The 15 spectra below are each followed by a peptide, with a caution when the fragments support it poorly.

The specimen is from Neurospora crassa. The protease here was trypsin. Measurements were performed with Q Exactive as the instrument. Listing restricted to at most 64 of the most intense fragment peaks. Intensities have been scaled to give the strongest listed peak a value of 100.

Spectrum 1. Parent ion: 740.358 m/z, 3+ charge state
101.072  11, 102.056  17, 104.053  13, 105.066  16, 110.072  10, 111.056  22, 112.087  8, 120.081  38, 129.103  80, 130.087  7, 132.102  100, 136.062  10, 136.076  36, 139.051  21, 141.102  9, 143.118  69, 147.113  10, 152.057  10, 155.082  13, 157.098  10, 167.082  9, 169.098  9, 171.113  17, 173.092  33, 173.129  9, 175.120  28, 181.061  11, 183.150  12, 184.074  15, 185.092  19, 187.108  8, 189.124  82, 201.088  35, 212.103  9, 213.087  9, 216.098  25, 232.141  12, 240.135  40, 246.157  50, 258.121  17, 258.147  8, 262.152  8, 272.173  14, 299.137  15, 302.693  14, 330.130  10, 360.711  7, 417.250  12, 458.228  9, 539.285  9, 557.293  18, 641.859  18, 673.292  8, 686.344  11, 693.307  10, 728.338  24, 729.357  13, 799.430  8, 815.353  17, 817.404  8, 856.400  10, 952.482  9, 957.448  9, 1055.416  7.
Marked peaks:
mz,ion
175.120,y1
246.157,y2
728.338,y6
856.400,y7
957.448,y8
183.150,a2
101.072,imm. Q
112.087,imm. R-NH3
120.081,imm. F
136.076,imm. Y
Top hit: IPSRQPS[Phospho]LTTTTQGYFDAR (less likely, 30%); else IPSRQPSLT[Phospho]TTTQGYFDAR (less likely, 20%); else IPS[Phospho]RQPSLTTTTQGYFDAR (less likely, 20%); else IPSRQPSLTT[Phospho]TTQGYFDAR (less likely, 10%)
Localization is not certain.
Neutral mass: 2218.052 Da

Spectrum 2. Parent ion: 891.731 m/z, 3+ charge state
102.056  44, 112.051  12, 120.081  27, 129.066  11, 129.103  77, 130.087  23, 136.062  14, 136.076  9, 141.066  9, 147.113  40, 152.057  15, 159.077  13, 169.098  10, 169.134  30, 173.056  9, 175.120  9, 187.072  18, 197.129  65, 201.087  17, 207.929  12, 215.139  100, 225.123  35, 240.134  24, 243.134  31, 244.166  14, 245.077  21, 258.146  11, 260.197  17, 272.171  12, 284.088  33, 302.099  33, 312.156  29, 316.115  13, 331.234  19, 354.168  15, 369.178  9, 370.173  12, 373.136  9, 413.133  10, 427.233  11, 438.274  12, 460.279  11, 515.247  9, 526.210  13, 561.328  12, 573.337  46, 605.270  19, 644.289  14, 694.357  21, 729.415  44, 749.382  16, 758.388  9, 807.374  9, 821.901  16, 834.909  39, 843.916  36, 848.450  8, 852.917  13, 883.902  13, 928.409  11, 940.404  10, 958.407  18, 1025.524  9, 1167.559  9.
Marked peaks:
mz,ion
147.113,y1
573.337,y5
928.409,y8
807.374,y15++
243.134,b2
129.103,y1-H2O
130.087,y1-NH3
758.388,y15-H3PO4++
225.123,b2-H2O
354.168,b3-H2O
526.210,b5-H2O
102.056,a1
215.139,a2
284.088,internal EGD-H2O
302.099,internal EGD
312.156,internal PVD
316.115,internal DEA
373.136,internal GDEA
427.233,internal PSNK
Top hit: ELEGDEAGTGTPVDTSSVTSS[Phospho]PSNKK (less likely, 20%); else ELEGDEAGTGTPVDTSS[Phospho]VTSSPSNKK (less likely, 15%); else ELEGDEAGTGTPVDTS[Phospho]SVTSSPSNKK (less likely, 10%); else ELEGDEAGTGTPVDT[Phospho]SSVTSSPSNKK (less likely, 10%)
Localization is not certain.
Neutral mass: 2672.171 Da

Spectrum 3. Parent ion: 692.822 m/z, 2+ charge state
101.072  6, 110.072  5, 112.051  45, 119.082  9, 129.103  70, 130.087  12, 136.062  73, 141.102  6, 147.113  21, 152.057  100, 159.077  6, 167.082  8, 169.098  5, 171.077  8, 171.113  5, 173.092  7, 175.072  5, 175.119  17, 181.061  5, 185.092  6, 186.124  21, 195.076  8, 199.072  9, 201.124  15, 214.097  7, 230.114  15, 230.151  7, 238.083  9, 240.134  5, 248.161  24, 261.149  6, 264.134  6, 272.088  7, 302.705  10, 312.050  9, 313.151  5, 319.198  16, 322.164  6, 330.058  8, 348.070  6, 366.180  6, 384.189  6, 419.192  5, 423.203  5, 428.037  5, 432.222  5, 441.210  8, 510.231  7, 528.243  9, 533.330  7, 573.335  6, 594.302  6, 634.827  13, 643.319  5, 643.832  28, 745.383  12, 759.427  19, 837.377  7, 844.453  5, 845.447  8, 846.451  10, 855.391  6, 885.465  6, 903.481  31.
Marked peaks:
mz,ion
147.113,y1
248.161,y2
319.198,y3
533.330,y5
759.427,y7
846.451,y8
903.481,y9
129.103,y1-H2O
130.087,y1-NH3
230.151,y2-H2O
885.465,y9-H2O
199.072,b2-H3PO4
384.189,b4-H3PO4
441.210,b5-H3PO4
528.243,b6-H3PO4
313.151,b7-H3PO4++
855.391,b9-H3PO4
643.832,p-H3PO4++
Top hit: [Acetyl]-S[Phospho]SGKGSPETLATK (about even, 55%); else [Acetyl]-SS[Phospho]GKGSPETLATK (about even, 45%)
Localization is not certain.
Protein match: Uncharacterized protein (NCU07191, Q7RZ13); Residues: 2-14; Taxon: Neurospora crassa; Neutral mass: 1383.629 Da

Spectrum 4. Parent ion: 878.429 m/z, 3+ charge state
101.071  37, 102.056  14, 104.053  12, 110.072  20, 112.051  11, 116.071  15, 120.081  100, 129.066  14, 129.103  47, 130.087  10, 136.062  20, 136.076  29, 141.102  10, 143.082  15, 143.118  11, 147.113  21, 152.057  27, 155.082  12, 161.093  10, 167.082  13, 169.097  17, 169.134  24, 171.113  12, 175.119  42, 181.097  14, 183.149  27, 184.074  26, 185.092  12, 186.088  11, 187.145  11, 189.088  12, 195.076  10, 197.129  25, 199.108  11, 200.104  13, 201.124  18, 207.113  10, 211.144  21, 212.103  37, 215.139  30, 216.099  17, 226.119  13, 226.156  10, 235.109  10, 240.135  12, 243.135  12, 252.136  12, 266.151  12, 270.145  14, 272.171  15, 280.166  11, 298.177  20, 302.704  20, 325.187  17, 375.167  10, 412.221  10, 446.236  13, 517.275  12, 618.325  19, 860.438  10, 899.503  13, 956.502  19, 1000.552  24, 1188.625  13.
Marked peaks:
mz,ion
175.119,y1
446.236,y4
517.275,y5
618.325,y6
1000.552,y10
1188.625,y12
235.109,b2
207.113,a2
252.136,internal PTA-H2O
270.145,internal PTA
120.081,imm. F
Top hit: FSIDTS[Phospho]VSAVTSAVTSPTALTAPSSR (less likely, 20%); else FSIDT[Phospho]SVSAVTSAVTSPTALTAPSSR (less likely, 20%); else FSIDTSVS[Phospho]AVTSAVTSPTALTAPSSR (less likely, 15%); else FSIDTSVSAVTS[Phospho]AVTSPTALTAPSSR (less likely, 15%)
Localization is not certain.
Neutral mass: 2632.265 Da

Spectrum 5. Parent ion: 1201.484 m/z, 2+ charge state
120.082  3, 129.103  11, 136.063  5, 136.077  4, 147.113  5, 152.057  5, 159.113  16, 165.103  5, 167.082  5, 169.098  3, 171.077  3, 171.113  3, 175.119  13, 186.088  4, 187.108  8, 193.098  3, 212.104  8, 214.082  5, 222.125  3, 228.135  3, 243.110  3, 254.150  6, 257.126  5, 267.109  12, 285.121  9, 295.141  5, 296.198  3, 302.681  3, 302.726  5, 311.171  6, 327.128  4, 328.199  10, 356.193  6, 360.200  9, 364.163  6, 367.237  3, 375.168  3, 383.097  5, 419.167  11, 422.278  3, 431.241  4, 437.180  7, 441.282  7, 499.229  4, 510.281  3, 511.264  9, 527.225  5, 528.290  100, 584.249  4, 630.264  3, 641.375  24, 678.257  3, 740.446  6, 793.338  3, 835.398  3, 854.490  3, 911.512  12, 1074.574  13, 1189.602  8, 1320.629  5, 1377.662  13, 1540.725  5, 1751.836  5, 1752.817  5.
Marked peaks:
mz,ion
175.119,y1
360.200,y3
431.241,y4
528.290,y5
641.375,y6
740.446,y7
854.490,y8
911.512,y9
1074.574,y10
1189.602,y11
1320.629,y12
1377.662,y13
1540.725,y14
1751.836,y16
383.097,b4
511.264,y5-NH3
214.082,b3-H3PO4
285.121,b4-H3PO4
169.098,internal PA
186.088,internal GQ
212.104,internal PN
257.126,internal AGQ
375.168,internal PNY
678.257,internal PNYGMD
136.077,imm. Y
Top hit: SS[Phospho]GAST[Phospho]PNYGMDYGNVLPAGQR (about even, 55%); else S[Phospho]SGAST[Phospho]PNYGMDYGNVLPAGQR (less likely, 20%); else SS[Phospho]GAS[Phospho]TPNYGMDYGNVLPAGQR (less likely, 10%); else S[Phospho]SGAS[Phospho]TPNYGMDYGNVLPAGQR (less likely, 10%)
Localization is not certain.
Protein match: 1,3-beta-glucan synthase (do, Q7S0A7); Residues: 171-192; Taxon: Neurospora crassa; Neutral mass: 2400.953 Da

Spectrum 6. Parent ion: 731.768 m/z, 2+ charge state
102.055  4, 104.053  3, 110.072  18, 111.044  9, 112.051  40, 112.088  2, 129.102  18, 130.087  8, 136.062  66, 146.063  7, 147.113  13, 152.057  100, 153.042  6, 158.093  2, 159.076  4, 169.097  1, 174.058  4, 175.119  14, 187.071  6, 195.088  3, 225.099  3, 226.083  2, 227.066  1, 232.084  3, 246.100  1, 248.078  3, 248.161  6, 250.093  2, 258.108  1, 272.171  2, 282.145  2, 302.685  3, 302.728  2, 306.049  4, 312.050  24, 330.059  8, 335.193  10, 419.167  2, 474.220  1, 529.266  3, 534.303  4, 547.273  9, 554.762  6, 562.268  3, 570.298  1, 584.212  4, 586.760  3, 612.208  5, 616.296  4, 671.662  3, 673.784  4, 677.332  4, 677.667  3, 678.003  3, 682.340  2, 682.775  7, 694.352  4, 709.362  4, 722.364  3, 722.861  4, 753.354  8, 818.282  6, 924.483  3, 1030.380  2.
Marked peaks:
mz,ion
147.113,y1
248.161,y2
335.193,y3
547.273,y5
174.058,b1
612.208,b5
129.102,y1-H2O
130.087,y1-NH3
529.266,y5-H2O
616.296,y6-H3PO4
753.354,y7-H3PO4
474.220,y9-H3PO4++
818.282,b7-H3PO4
146.063,a1
584.212,a5
682.775,p-H3PO4++
102.055,imm. E
104.053,imm. M
110.072,imm. H
Top hit: [Acetyl]-MEDGHHS[Phospho]PDSTK (almost certain, 99%)
Cleavages seen: 6 of 11; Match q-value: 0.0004; Protein match: Histone-lysine N-methyltransferase, H3 lysine-36 specific (set-2, Q7RZU4); Residues: 1-12; Taxon: Neurospora crassa; Neutral mass: 1461.521 Da

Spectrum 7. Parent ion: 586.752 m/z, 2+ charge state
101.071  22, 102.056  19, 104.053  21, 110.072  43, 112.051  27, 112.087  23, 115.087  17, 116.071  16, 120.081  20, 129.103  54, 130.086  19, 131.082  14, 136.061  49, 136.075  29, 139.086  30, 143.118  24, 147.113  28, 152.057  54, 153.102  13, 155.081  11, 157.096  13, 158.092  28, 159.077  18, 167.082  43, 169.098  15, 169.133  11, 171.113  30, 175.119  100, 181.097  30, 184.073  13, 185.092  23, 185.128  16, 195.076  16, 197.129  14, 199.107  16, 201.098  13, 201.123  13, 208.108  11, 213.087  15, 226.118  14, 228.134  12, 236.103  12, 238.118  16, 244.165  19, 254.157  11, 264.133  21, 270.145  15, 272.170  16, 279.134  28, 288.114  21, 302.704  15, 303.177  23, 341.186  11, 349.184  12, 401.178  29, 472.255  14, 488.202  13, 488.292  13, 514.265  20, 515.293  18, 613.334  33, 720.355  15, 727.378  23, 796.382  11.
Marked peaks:
mz,ion
279.134,y2
401.178,b3
514.265,b4
613.334,b5
727.378,b6
102.056,imm. E
112.087,imm. R-NH3
136.075,imm. Y
Top hit: REDIVNS[Phospho]PY (highly likely, 90%)
Cleavages seen: 5 of 8; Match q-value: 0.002; Protein match: Vacuolar import and degradation protein 27 (NCU09711, Q7S2R5); Residues: 814-822; Taxon: Neurospora crassa; Neutral mass: 1171.489 Da

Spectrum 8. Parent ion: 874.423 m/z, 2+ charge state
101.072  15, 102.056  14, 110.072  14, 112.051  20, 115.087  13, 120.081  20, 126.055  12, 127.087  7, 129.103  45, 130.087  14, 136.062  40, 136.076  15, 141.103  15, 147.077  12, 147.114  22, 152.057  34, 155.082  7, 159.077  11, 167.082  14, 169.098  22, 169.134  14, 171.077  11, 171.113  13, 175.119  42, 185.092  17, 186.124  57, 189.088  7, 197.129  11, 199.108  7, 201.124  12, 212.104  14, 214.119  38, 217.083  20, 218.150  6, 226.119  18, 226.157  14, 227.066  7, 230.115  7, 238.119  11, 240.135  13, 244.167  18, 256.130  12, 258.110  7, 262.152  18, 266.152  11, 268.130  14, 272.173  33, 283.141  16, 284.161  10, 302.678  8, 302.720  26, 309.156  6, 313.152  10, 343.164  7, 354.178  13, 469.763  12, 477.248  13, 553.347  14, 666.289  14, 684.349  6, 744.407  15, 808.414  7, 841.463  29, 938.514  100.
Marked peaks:
mz,ion
147.114,y1
218.150,y2
744.407,y7
841.463,y8
938.514,y9
469.763,y9++
214.119,b2
129.103,y1-H2O
130.087,y1-NH3
201.124,y2-NH3
354.178,b4-H2O
186.124,a2
212.104,internal TGA-H2O
230.115,internal TGA
266.152,internal SVP-H2O
283.141,internal PNA
284.161,internal SVP
309.156,internal PPN
477.248,internal PPPNA
Top hit: NVTGAT[Phospho]SVPPPNAMLAK (about even, 40%); else NVTGATS[Phospho]VPPPNAMLAK (less likely, 30%); else NVT[Phospho]GATSVPPPNAMLAK (less likely, 20%)
Localization is not certain.
Protein match: Histone deacetylation protein Rxt3 (NCU08417, V5INS1); Residues: 708-724; Taxon: Neurospora crassa; Neutral mass: 1746.831 Da

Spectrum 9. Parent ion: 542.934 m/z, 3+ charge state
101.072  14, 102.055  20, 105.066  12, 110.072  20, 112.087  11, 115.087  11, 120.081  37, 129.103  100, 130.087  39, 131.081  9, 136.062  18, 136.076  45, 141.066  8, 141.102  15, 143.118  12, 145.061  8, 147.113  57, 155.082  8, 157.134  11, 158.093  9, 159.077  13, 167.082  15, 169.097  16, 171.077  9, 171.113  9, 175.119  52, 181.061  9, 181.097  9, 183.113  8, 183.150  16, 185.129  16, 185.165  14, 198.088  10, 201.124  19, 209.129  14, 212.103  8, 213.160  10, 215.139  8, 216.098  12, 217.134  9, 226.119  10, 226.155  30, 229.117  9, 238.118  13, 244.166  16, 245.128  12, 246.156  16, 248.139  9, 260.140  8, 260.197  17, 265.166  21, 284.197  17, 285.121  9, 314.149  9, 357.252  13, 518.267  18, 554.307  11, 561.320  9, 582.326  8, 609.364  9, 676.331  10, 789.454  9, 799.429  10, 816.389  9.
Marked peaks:
mz,ion
175.119,y1
518.267,y5
676.331,y7
216.098,b2
158.093,y1-NH3
816.389,y9-H2O
198.088,b2-H2O
285.121,b3-H3PO4
582.326,b6-H3PO4
101.072,imm. Q
112.087,imm. R-NH3
Top hit: SQS[Phospho]LLALGTGTGSAQR (about even, 55%); else SQSLLALGT[Phospho]GTGSAQR (less likely, 25%)
Localization is not certain.
Protein match: Transcription factor TamA (NCU05994, V5IKT2); Residues: 710-725; Taxon: Neurospora crassa; Neutral mass: 1625.780 Da

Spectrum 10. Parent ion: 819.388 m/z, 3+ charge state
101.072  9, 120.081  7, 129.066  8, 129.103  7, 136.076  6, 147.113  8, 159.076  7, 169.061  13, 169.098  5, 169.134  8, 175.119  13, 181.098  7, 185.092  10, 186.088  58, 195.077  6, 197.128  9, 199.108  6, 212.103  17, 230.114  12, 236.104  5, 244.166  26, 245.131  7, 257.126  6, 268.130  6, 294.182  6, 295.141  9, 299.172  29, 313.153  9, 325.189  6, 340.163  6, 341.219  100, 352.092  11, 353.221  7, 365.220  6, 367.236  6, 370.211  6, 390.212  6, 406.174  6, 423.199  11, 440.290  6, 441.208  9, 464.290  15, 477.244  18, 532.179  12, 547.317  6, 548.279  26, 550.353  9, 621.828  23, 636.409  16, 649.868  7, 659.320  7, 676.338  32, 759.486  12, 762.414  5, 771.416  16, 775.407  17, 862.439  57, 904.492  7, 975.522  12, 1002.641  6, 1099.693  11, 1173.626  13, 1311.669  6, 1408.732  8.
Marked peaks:
mz,ion
175.119,y1
390.212,y3
477.244,y4
548.279,y5
676.338,y6
775.407,y7
862.439,y8
975.522,y9
1173.626,y11
186.088,b2
299.172,b3
659.320,b7
621.828,y12-H3PO4++
169.061,b2-NH3
212.103,internal ASA-H2O
230.114,internal ASA
352.092,internal PSS[Phospho]
101.072,imm. Q
Top hit: GQLMASAATTPSS[Phospho]PTISVQASTNR (more likely than not, 80%); else GQLMASAATT[Phospho]PSSPTISVQASTNR (less likely, 10%)
Localization is not certain.
Protein match: 6-phosphofructo-2-kinase (NCU01728, V5INJ7); Residues: 133-156; Taxon: Neurospora crassa; Neutral mass: 2455.142 Da

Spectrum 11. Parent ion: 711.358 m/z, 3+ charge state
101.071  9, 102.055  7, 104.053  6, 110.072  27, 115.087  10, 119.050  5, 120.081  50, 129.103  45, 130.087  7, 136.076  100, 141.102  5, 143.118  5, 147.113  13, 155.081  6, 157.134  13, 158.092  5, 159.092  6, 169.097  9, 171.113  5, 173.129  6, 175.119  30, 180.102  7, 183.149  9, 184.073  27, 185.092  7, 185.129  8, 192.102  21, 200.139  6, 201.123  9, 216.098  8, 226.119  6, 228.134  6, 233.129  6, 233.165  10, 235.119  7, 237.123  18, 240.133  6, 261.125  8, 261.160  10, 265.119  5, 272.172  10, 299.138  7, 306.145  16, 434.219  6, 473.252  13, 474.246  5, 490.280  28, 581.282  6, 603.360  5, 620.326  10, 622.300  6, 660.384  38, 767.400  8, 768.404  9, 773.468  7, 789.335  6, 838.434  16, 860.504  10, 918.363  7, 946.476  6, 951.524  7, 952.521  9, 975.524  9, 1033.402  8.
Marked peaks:
mz,ion
175.119,y1
490.280,y4
603.360,y5
660.384,y6
773.468,y7
860.504,y8
975.524,y9
185.129,b2
158.092,y1-NH3
473.252,y4-NH3
622.300,b7-H3PO4
946.476,b10-H3PO4
157.134,a2
110.072,imm. H
120.081,imm. F
Top hit: ALSSGHS[Phospho]PLNLDSLGLPAFR (more likely than not, 65%); else ALSS[Phospho]GHSPLNLDSLGLPAFR (less likely, 15%); else ALS[Phospho]SGHSPLNLDSLGLPAFR (less likely, 15%)
Localization is not certain.
Protein match: Sodium/calcium exchanger protein (NCU02826, Q7RUV4); Residues: 456-475; Taxon: Neurospora crassa; Neutral mass: 2131.052 Da

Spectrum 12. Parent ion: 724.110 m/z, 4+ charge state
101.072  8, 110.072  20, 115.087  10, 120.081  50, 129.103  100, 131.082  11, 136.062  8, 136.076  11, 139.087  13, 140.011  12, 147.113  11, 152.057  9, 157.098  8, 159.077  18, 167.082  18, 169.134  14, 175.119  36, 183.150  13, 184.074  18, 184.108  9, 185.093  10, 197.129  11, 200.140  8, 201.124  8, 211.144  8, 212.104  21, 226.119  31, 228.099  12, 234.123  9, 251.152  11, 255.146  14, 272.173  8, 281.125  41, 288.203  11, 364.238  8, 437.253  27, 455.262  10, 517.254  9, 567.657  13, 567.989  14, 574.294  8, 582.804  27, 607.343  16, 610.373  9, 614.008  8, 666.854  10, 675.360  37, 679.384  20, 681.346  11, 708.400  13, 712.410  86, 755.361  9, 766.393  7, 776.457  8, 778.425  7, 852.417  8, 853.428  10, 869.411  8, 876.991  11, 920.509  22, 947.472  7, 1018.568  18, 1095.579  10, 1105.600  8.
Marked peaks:
mz,ion
175.119,y1
437.253,y3
607.343,y10++
712.410,y12++
776.457,y13++
876.991,y15++
920.509,y16++
614.008,y16+++
1018.568,y18++
679.384,y18+++
708.400,y19+++
1105.600,y20++
159.077,b2
228.099,b3-H3PO4
131.082,a2
120.081,imm. F
136.076,imm. Y
Top hit: SAS[Phospho]PNFSSPVSSNKPLPLPRPTDVYR (highly likely, 85%)
Cleavages seen: 11 of 25; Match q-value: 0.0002; Protein match: Uncharacterized protein (NCU01908, Q7SH98); Residues: 201-226; Taxon: Neurospora crassa; Neutral mass: 2892.411 Da

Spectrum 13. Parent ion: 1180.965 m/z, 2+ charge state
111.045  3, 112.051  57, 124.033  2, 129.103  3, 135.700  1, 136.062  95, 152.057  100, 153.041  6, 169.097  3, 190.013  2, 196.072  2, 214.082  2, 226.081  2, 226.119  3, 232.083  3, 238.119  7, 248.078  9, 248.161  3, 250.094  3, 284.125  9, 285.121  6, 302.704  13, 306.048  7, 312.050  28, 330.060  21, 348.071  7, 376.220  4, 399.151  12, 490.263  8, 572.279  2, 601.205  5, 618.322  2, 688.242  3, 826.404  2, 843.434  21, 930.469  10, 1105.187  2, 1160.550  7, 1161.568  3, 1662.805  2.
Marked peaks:
mz,ion
248.161,y2
376.220,y4
490.263,y5
618.322,y6
843.434,y8
930.469,y9
1160.550,y11
129.103,y1-H2O
826.404,y8-NH3
214.082,b3-H2O
285.121,b4-H2O
Top hit: GSSAPADDSDS[Phospho]MTESPQQNGATK (less likely, 35%); else GSSAPADDS[Phospho]DSMTESPQQNGATK (less likely, 25%); else GSS[Phospho]APADDSDSMTESPQQNGATK (less likely, 20%)
Localization is not certain.
Neutral mass: 2359.915 Da

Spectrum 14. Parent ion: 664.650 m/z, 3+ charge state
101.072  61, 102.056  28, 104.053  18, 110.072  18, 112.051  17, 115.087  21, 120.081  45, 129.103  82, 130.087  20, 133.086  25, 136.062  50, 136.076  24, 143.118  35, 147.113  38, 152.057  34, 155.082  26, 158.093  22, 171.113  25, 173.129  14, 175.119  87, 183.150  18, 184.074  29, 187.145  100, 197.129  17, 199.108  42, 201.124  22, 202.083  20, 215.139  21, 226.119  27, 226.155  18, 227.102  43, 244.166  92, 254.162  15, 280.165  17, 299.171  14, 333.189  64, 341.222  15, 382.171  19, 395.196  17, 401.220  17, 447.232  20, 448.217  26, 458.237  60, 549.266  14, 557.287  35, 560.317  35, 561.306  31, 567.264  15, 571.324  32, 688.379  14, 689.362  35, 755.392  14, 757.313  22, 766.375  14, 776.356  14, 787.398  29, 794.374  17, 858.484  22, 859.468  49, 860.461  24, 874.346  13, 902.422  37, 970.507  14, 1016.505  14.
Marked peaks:
mz,ion
175.119,y1
401.220,y3
458.237,y4
571.324,y5
787.398,y7
902.422,y8
202.083,b2
158.093,y1-NH3
184.074,b2-H2O
766.375,b8-H3PO4
102.056,imm. E
Top hit: SNPSS[Phospho]PTLLIDSELGPER (about even, 55%); else SNPSSPT[Phospho]LLIDSELGPER (less likely, 15%); else SNPS[Phospho]SPTLLIDSELGPER (less likely, 15%)
Localization is not certain.
Protein match: Uncharacterized protein (NCU08006, Q7SAN5); Residues: 553-570; Taxon: Neurospora crassa; Neutral mass: 1990.928 Da

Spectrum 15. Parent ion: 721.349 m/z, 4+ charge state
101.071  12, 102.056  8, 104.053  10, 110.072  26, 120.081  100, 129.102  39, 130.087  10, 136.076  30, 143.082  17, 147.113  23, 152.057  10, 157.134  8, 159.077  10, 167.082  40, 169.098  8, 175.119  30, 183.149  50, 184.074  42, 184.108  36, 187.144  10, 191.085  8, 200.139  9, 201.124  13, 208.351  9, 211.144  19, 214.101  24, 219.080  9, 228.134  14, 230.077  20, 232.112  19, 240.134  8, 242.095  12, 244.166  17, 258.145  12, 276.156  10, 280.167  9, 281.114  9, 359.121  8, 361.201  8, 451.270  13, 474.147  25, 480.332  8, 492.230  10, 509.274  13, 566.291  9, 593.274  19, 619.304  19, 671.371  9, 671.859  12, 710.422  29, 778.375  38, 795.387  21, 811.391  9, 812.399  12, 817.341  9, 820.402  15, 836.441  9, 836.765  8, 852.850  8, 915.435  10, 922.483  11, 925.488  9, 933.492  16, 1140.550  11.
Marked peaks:
mz,ion
175.119,y1
451.270,y3
566.291,y4
778.375,y6
915.435,y7
1140.550,y9
619.304,y10++
242.095,b2-H2O
509.274,b9-NH3++
101.071,a1
232.112,a2
480.332,internal PILR
104.053,imm. M
110.072,imm. H
136.076,imm. Y
Top hit: QMPILRPPTQTGGTS[Phospho]PPQHPDDIYR (about even, 50%); else QMPILRPPTQT[Phospho]GGTSPPQHPDDIYR (less likely, 15%); else QMPILRPPT[Phospho]QTGGTSPPQHPDDIYR (less likely, 10%); else QMPILRPPTQTGGT[Phospho]SPPQHPDDIYR (less likely, 10%)
Localization is not certain.
Protein match: Uncharacterized protein (NCU01144, Q1K758); Residues: 96-120; Taxon: Neurospora crassa; Neutral mass: 2881.367 Da